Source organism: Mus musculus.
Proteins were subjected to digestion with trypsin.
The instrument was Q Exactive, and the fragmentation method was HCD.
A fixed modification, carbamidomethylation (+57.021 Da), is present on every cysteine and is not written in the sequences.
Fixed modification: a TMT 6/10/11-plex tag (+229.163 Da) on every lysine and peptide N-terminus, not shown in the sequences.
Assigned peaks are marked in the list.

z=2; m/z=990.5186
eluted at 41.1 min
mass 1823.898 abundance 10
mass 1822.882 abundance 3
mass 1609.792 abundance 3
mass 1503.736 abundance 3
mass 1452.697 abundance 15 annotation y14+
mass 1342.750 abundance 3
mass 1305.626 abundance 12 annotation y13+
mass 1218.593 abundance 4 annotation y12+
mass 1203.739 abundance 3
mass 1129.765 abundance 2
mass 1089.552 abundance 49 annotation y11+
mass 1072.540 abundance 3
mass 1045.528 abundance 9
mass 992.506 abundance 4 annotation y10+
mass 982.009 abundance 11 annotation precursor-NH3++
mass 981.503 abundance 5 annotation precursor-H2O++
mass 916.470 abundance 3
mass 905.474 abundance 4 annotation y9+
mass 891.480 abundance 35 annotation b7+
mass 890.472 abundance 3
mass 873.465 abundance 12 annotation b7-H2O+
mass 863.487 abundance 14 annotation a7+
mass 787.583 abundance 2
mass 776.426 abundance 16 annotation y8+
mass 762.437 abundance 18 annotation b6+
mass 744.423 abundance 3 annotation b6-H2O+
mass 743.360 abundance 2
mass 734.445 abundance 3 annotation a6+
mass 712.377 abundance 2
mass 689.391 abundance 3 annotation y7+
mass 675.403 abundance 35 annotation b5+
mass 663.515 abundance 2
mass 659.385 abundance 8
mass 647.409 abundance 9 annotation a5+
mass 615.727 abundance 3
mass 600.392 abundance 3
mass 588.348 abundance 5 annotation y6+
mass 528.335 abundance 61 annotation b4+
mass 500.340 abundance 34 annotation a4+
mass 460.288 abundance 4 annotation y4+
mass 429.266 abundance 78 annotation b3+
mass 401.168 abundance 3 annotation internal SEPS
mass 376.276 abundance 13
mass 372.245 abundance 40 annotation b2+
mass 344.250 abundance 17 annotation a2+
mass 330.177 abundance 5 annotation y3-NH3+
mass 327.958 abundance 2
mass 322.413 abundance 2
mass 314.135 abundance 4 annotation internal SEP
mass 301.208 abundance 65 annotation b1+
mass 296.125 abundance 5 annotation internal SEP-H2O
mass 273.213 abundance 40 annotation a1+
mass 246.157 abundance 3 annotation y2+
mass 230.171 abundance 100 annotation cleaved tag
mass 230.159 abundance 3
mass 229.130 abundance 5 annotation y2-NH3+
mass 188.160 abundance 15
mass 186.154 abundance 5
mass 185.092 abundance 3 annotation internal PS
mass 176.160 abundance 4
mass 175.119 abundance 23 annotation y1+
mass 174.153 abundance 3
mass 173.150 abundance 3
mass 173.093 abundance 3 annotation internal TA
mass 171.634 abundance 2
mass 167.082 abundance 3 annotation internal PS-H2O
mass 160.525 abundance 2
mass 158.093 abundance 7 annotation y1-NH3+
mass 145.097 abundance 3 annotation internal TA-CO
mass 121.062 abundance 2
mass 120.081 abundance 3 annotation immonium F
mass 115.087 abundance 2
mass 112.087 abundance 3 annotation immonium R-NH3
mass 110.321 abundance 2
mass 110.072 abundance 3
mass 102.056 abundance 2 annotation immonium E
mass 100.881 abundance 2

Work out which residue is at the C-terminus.
Arginine, symbol R.

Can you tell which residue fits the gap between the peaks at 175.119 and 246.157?
Peak-to-peak difference 71.038; matches alanine (A), residue mass 71.037.

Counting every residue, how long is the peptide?
18 residues.

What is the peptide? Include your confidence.
AAGVFSEPSESTGAITAR, probability 99%